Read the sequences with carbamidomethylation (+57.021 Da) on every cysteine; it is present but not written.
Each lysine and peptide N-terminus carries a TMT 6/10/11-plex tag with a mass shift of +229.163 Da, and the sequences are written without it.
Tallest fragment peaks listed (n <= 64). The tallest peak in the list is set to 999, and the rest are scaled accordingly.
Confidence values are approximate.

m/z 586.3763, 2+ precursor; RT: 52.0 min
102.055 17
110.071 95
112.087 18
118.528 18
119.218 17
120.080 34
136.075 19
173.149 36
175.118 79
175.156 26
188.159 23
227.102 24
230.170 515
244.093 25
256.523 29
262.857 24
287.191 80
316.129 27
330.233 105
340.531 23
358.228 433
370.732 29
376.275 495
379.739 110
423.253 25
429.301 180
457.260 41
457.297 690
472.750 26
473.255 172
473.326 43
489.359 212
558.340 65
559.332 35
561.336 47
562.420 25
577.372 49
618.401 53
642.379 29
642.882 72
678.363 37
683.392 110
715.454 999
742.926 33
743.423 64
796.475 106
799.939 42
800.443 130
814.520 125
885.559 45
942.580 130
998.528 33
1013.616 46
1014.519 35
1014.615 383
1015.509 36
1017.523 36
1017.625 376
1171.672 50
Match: GAVPELK
Match confidence: secure
Lower-ranked matches: nothing close
PTMs: only the fixed ones | Elemental formula: C48[13C]8H96N10[15N]2O14 | Calculated monoisotopic mass: 1170.7378 Da | Intensity explained: 62% | Bond coverage: 6 of 6 | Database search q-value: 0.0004 | Protein: Hydroxysteroid dehydrogenase-like protein 2 (HSDL2, A0ABI7WWQ2) | Location: 291-297 | Organism: Felis catus
Fragment ions:
102.055 17 immonium E
110.071 95 unassigned
112.087 18 unassigned
118.528 18 unassigned
119.218 17 unassigned
120.080 34 unassigned
136.075 19 unassigned
173.149 36 unassigned
175.118 79 unassigned
175.156 26 unassigned
188.159 23 unassigned
227.102 24 PE internal
230.170 515 cleaved tag
244.093 25 unassigned
256.523 29 unassigned
262.857 24 unassigned
287.191 80 b1
316.129 27 unassigned
330.233 105 a2
340.531 23 unassigned
358.228 433 b2
370.732 29 unassigned
376.275 495 y1
379.739 110 unassigned
423.253 25 unassigned
429.301 180 a3
457.260 41 unassigned
457.297 690 b3
472.750 26 unassigned
473.255 172 unassigned
473.326 43 unassigned
489.359 212 y2
558.340 65 unassigned
559.332 35 unassigned
561.336 47 unassigned
562.420 25 unassigned
577.372 49 parent-H2O++
618.401 53 y3
642.379 29 unassigned
642.882 72 unassigned
678.363 37 unassigned
683.392 110 b5
715.454 999 y4
742.926 33 unassigned
743.423 64 unassigned
796.475 106 b6
799.939 42 unassigned
800.443 130 unassigned
814.520 125 y5
885.559 45 y6
942.580 130 unassigned
998.528 33 unassigned
1013.616 46 unassigned
1014.519 35 unassigned
1014.615 383 unassigned
1015.509 36 unassigned
1017.523 36 unassigned
1017.625 376 unassigned
1171.672 50 unassigned

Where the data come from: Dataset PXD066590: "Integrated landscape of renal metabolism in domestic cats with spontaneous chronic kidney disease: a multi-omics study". Organism of origin: Felis catus. Conditions of this sample: material: kidney cortex. Proteins were digested with trypsin. Acquisition was done on Orbitrap Fusion Lumos.